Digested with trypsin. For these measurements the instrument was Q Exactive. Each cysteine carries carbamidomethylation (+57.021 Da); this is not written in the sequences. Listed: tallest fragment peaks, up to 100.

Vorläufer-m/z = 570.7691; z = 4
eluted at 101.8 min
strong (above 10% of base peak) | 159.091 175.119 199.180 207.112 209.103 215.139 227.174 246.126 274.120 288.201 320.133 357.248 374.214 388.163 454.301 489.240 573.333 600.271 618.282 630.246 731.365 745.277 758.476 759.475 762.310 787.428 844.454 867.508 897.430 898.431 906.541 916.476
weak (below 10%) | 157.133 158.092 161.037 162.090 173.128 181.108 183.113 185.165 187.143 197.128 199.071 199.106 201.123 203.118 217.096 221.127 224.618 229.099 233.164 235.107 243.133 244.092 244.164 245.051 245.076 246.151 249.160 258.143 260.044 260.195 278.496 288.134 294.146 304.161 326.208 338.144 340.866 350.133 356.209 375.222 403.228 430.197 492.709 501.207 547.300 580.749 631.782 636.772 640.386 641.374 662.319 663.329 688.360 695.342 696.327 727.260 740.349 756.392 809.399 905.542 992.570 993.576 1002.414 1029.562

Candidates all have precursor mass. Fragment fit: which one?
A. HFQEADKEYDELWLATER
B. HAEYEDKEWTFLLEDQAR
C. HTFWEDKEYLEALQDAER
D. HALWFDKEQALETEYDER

B (HAEYEDKEWTFLLEDQAR). Looking at matched b and y ions, we get 2 for A, 12 for B, 4 for C and 3 for D.

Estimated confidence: confident, 99%
Fragment ions: y1 at 175.119 | y3 at 374.214 | y4 at 489.240 | y5 at 618.282 | y6 at 731.365 | y7 at 844.454 | b2 at 209.103 | b3 at 338.144 | b4 at 501.207 | b5 at 630.246 | b6 at 745.277 | b8 at 1002.414 | y1-NH3 at 158.092 | y5-H2O at 600.271 | y11-H2O^2 at 695.342 | b3-H2O at 320.133 | b6-H2O at 727.260 | b8-H2O^2 at 492.709 | a2 at 181.108 | immonium W at 159.091